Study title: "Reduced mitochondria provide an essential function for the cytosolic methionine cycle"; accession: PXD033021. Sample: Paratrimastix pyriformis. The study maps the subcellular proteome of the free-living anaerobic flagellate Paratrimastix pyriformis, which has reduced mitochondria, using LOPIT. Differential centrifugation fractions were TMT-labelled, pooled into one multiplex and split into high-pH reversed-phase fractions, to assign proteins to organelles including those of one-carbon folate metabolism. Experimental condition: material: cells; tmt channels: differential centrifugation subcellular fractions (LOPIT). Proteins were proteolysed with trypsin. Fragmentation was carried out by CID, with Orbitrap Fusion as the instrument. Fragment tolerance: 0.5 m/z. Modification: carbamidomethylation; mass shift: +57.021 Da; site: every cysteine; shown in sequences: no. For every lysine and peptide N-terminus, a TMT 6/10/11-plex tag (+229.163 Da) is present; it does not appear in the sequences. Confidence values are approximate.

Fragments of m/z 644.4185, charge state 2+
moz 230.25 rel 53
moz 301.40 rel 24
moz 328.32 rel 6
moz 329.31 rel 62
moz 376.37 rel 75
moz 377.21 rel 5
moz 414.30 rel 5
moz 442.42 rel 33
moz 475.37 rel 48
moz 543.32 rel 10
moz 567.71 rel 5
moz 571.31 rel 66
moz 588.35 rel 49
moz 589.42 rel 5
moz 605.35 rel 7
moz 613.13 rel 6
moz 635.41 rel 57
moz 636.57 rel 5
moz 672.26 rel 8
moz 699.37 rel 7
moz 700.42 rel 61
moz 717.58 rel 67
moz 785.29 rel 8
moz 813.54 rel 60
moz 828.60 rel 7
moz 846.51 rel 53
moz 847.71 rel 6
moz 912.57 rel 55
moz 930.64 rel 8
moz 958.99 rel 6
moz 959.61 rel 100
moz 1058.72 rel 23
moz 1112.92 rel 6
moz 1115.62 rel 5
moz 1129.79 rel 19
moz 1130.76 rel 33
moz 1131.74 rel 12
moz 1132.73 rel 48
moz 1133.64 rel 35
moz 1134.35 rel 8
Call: VLEELVK (98%)
Modified residues: only the fixed ones
Chemical formula: C54[13C]8H108N10[15N]2O16
Neutral mass: 1286.822 Da
Stretches of unproven order: none
Peak annotations: 959.61 = y6; 376.37 = y1; 717.58 = y4; 571.31 = b3; 329.31 = b1; 700.42 = b4; 813.54 = b5; 635.41 = prec-H2O++; 912.57 = b6; 846.51 = y5; 588.35 = y3; 475.37 = y2; 442.42 = b2; 301.40 = a1; 543.32 = a3; 828.60 = y5-H2O; 699.37 = y4-H2O; 414.30 = a2; 589.42 = y3 isotope; 377.21 = y1 isotope